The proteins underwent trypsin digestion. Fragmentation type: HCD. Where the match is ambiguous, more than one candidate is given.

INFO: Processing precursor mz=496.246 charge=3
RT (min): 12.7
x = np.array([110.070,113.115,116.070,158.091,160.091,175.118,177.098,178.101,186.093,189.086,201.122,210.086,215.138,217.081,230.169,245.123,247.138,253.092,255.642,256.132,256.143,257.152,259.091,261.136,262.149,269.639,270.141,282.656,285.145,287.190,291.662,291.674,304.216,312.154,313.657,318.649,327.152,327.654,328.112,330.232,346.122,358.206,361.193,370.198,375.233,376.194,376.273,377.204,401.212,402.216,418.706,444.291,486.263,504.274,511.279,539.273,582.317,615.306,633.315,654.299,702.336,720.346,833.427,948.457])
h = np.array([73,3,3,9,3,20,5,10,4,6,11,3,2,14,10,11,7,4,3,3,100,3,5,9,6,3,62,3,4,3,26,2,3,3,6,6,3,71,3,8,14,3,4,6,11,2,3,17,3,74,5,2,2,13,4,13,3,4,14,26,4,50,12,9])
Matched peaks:
y1 +R: 175.118
y2 +S: 262.149
y3 +L: 375.233
y4 +E: 504.274
y5 +E: 633.315
y6 +S: 720.346
y7 +I: 833.427
y8 +D: 948.457
b1 +[TMT6plex]-G: 287.190
b2 +D: 402.216
b3 +H: 539.273
b3^2: 270.141
b4 +D: 654.299
b4^2: 327.654
y1-NH3: 158.091
y2-NH3: 245.123
y3-NH3: 358.206
y4-H2O: 486.263
y5-H2O: 615.306
y6-H2O: 702.336
b3-H2O^2: 261.136
b4-H2O^2: 318.649
b6-H2O^2: 418.706
a3: 511.279
internal-SE-CO: 189.086
internal-IS: 201.122
internal-SE: 217.081
internal-DH: 253.092
internal-EE: 259.091
internal-SEE-H2O: 328.112
internal-SEE: 346.122
imm. H: 110.070
cleaved tag: 230.169
Leading candidate: [TMT6plex]-GDHDISEELSR (confidence 99%)
Modifications: a TMT 6/10/11-plex tag on the N-terminus
Calculated mass: 1485.7262 Da
Bonds covered: 10 of 10
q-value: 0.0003
Residues the ladder does not order: none